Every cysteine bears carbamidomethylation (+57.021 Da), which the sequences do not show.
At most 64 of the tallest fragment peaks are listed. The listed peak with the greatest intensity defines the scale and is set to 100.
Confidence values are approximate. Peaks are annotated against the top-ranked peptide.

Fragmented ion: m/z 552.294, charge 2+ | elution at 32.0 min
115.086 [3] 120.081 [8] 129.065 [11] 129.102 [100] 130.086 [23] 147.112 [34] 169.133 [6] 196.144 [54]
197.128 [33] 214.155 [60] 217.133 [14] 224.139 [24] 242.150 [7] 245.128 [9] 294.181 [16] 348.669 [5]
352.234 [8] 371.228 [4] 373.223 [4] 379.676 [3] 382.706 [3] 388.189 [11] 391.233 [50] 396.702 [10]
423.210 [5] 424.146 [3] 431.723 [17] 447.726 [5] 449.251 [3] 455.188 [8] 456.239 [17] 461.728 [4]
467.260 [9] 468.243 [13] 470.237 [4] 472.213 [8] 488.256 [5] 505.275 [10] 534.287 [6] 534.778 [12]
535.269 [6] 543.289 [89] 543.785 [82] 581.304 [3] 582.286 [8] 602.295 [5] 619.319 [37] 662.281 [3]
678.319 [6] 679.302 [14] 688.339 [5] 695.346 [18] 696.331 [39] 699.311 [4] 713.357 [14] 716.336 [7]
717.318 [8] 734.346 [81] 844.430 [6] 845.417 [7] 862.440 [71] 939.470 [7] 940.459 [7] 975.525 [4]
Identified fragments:
m/z 147.112: y1 +K
m/z 294.181: y2 +F
m/z 391.233: y3 +P
m/z 505.275: y4 +N
m/z 619.319: y5 +N
m/z 734.346: y6 +N[+0.9840]
m/z 862.440: y7 +K
m/z 431.723: y7²⁺
m/z 975.525: y8 +I
m/z 242.150: b2 +QI
m/z 713.357: b6
m/z 129.102: y1-H2O
m/z 130.086: y1-NH3
m/z 373.223: y3-H2O
m/z 602.295: y5-NH3
m/z 717.318: y6-NH3
m/z 845.417: y7-NH3
m/z 423.210: y7-NH3²⁺
m/z 224.139: b2-H2O
m/z 352.234: b3-H2O
m/z 467.260: b4-H2O
m/z 468.243: b4-NH3
m/z 581.304: b5-H2O
m/z 582.286: b5-NH3
m/z 695.346: b6-H2O
m/z 696.331: b6-NH3
m/z 348.669: b6-NH3²⁺
m/z 396.702: b7-H2O²⁺
m/z 939.470: b8-H2O
m/z 940.459: b8-NH3
m/z 470.237: b8-H2O²⁺
m/z 214.155: a2
m/z 543.289: prec-H2O²⁺
m/z 543.785: prec-NH3²⁺
m/z 217.133: int PF-CO
m/z 245.128: int PF
m/z 472.213: int KN[+0.9840]NN
m/z 120.081: imm F
Possible peptides: {"QIKN[+0.9840]NNPFK": "99%"}
PTMs: deamidation on N4
Formula: C49H78N14O15
Theoretical neutral mass: 1102.5771 Da
Backbone bonds with an ion: 8 of 8
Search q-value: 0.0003
Protein match: Glycinin G1 (GY1, P04776)
Organism: Glycine max
Precursor neutral mass: 1102.573 Da

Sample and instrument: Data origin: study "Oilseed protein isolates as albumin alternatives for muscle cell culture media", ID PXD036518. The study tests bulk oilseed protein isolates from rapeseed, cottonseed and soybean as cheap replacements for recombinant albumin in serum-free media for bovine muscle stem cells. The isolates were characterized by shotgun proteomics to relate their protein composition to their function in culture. Recorded for this sample: organism: Glycine max; material: soybean protein isolate; extract: alkaline extraction, acid precipitation, soluble at pH 7.2, ultrafiltration 3 kDa. The peptides result from digestion with trypsin. Data were collected with HCD fragmentation on Orbitrap Exploris 480.